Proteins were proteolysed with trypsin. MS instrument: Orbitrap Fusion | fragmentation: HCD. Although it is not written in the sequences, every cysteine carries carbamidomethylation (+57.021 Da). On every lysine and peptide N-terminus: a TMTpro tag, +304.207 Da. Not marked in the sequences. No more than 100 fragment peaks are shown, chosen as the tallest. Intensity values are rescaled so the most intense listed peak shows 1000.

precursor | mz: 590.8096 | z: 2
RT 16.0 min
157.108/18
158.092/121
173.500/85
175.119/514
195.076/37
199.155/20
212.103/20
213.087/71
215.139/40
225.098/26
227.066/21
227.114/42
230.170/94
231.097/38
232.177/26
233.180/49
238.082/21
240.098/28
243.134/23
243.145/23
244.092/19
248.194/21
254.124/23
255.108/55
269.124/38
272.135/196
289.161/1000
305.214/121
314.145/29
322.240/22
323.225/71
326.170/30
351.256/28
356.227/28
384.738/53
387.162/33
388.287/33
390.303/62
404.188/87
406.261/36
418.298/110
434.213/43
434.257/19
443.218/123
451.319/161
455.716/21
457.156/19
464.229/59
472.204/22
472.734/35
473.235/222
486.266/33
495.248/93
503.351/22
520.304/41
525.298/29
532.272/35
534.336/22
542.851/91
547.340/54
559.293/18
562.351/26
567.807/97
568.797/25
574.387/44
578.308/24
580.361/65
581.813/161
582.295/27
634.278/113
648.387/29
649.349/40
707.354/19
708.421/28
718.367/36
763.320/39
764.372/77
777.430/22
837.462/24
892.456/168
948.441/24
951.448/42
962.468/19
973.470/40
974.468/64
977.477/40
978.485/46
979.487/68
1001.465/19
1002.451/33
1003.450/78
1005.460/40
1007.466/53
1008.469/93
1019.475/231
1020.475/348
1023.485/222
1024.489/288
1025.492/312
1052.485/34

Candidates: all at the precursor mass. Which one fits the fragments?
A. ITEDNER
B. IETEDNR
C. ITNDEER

The answer is B. Number of matched b and y ions: 4 for A, 10 for B and 3 for C.

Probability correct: 0.99
Peak annotations: 157.108 y1-H2O | 158.092 y1-NH3 | 175.119 y1 | 272.135 y2-NH3 | 289.161 y2 | 305.214 tag ion | 387.162 y3-NH3 | 390.303 a1 | 404.188 y3 | 418.298 b1 | 547.340 b2 | 582.295 precursor-NH3 2+ | 634.278 y5 | 648.387 b3 | 763.320 y6 | 777.430 b4 | 892.456 b5